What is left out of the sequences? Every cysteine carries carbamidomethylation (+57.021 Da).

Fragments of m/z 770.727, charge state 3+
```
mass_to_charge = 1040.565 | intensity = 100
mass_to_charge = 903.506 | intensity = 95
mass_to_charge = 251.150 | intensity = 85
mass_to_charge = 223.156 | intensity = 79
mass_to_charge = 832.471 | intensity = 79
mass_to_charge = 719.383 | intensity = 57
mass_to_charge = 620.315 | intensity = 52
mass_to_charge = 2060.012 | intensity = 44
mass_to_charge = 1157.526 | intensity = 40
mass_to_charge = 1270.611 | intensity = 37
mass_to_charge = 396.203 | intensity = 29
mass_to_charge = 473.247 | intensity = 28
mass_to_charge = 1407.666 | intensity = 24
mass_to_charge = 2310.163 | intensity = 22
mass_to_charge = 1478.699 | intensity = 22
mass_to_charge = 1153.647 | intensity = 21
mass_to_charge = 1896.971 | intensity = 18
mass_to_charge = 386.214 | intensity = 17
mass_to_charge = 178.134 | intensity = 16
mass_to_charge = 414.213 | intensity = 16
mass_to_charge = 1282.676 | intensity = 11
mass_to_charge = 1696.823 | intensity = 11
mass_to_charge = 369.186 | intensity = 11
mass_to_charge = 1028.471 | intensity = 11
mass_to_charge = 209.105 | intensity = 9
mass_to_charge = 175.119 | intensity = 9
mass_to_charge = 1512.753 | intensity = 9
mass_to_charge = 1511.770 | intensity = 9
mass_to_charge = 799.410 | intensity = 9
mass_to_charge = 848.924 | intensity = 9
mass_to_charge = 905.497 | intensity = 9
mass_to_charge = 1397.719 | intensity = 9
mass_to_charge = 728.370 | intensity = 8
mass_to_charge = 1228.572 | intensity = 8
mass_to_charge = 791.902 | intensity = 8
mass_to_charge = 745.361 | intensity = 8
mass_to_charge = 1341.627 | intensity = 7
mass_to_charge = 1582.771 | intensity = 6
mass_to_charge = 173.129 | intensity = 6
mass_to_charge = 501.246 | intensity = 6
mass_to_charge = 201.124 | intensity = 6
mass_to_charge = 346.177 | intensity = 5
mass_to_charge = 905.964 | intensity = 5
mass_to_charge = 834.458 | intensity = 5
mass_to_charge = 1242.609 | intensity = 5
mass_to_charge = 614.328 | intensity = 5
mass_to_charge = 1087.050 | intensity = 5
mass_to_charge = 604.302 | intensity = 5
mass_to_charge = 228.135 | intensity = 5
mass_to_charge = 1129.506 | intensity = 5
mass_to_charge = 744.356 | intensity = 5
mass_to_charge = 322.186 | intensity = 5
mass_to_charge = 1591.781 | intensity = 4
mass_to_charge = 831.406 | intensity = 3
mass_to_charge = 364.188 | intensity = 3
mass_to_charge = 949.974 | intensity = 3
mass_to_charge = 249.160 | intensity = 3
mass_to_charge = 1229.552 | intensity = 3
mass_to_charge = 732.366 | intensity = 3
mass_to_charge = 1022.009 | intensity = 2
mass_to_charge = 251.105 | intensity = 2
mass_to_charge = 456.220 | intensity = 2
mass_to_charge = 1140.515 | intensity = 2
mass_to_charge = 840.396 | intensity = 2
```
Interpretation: HLYSLNANDEIHALVFSPNR (very strong)
Modified residues: none | Calculated monoisotopic mass: 2309.1553 Da | Share of listed intensity explained: 91% | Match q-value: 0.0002 | Source protein: Uncharacterized protein (BJF96_g993, A0A2J8FT54) | Organism: Verticillium dahliae | Neutral mass: 2309.159 Da | Order not fixed by the main ion series: P18-N19
Explained peaks: y9 at 1040.565; y8 at 903.506; b2 at 251.150; a2 at 223.156; y7 at 832.471; y6 at 719.383; y5 at 620.315; y18 at 2060.012; b10 at 1157.526; b11 at 1270.611; b3-H2O at 396.203; y4 at 473.247; b12 at 1407.666; p at 2310.163; b13 at 1478.699; y10 at 1153.647; y17 at 1896.971; y3 at 386.214; b3 at 414.213; y11 at 1282.676; y15 at 1696.823; y3-NH3 at 369.186; b9 at 1028.471; int HA at 209.105; y1 at 175.119; y13 at 1511.770; b7 at 799.410; y15 2+ at 848.924; y12 at 1397.719; b6 at 728.370; y14 2+ at 791.902; int SL-CO at 173.129; b4 at 501.246; int SL at 201.124; int LYS-H2O at 346.177; a11 at 1242.609; b5 at 614.328; y19 2+ at 1087.050; int LN at 228.135; int IHA at 322.186; b14 at 1591.781; int LYS at 364.188; y18-NH3 2+ at 1022.009; int YS at 251.105; y4-NH3 at 456.220

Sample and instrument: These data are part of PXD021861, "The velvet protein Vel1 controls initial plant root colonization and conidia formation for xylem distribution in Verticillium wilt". Sample species: Verticillium dahliae JR2. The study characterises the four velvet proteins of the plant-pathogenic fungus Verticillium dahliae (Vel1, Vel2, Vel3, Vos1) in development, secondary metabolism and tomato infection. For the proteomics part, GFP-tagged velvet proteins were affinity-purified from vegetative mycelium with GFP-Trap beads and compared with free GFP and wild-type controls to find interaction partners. Sample details: strain: JR2; material: mycelium; medium: potato dextrose medium; time: 72 h growth; extract: GFP-Trap affinity pull-down. The digest was prepared with trypsin. Run on Q Exactive HF. The peak lists were processed by MaxQuant, which moves fragments of known charge to their 1+ m/z.